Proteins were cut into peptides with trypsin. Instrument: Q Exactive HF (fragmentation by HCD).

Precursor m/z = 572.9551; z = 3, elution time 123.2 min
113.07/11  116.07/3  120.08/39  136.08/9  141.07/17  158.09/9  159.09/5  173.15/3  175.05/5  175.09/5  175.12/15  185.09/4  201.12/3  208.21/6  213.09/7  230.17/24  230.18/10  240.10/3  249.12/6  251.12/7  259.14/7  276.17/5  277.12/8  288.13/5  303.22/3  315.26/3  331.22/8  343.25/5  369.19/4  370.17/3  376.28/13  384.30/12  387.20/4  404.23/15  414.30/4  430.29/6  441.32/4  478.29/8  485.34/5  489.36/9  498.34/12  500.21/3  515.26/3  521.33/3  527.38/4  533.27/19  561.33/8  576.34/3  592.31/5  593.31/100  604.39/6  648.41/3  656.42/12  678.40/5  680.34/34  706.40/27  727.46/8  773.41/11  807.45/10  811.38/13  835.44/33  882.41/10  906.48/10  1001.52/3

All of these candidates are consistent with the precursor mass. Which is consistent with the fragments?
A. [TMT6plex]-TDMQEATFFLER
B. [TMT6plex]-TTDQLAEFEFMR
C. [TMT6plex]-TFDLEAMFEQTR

Best fit: C
b and y ions matched: 2 for A, 2 for B and 13 for C.

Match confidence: 0.99
Labelled peaks: 120.08 = Imm-F | 158.09 = y1-NH3 | 175.12 = y1 | 230.17 = tag ion | 249.12 = FE-CO internal | 259.14 = y2-NH3 | 276.17 = y2 | 277.12 = FE internal | 303.22 = a1 | 331.22 = b1 | 387.20 = y3-NH3 | 404.23 = y3 | 478.29 = b2 | 515.26 = y4-H2O | 533.27 = y4 | 593.31 = b3 | 678.40 = a4 | 680.34 = y5 | 706.40 = b4 | 807.45 = a5 | 811.38 = y6 | 835.44 = b5 | 882.41 = y7 | 906.48 = b6